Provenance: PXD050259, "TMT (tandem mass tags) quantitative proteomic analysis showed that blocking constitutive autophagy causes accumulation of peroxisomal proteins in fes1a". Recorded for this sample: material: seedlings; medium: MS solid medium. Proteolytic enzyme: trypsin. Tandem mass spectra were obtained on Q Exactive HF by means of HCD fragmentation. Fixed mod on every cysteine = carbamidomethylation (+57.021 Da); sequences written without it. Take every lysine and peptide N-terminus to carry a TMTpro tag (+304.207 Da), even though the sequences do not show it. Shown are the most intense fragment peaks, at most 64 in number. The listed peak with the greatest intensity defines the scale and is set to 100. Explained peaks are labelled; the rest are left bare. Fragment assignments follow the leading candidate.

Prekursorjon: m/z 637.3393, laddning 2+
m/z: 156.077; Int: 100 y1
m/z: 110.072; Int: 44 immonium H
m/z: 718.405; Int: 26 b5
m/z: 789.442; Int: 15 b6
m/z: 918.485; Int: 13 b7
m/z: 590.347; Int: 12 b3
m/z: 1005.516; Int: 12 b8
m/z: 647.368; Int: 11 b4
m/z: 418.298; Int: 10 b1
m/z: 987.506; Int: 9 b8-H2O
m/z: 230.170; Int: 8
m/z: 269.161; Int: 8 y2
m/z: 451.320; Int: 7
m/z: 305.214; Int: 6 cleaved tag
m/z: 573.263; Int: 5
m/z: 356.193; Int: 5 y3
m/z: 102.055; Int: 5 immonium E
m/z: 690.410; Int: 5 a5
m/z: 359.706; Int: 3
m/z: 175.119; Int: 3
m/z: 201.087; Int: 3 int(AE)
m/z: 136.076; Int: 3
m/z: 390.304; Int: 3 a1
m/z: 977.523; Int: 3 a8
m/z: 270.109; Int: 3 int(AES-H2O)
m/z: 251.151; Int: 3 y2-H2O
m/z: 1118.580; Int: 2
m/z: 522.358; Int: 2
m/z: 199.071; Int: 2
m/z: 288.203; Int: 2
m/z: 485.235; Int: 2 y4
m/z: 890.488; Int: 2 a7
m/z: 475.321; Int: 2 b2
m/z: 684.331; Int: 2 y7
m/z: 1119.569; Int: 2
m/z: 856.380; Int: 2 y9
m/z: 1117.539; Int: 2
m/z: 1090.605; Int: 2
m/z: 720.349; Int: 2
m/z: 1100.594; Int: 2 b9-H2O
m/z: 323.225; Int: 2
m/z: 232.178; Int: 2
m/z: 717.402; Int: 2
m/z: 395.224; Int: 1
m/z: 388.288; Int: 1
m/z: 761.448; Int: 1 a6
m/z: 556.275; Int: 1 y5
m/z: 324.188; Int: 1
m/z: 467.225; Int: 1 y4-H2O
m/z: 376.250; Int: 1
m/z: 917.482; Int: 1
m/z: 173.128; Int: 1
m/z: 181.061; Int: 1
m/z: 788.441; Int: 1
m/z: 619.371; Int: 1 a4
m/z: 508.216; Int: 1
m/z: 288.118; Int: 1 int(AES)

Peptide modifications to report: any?
Negative.

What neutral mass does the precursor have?
1272.664 Da, obtained as 2 × (m/z − 1.00728).

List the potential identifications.
LGDGAAESLH - 0.99

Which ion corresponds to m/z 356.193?
It is y3 at m/z 356.193: the last 3 residues (SLH), charge 1+.

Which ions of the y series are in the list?
y1, y2, y3, y4, y5, y7 and y9.

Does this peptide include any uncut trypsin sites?
Zero.

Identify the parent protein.
Fructose-bisphosphate aldolase 8, cytosolic (FBA8, Q9LF98), residues 343 to 352; number of other genes with the same peptide: 3.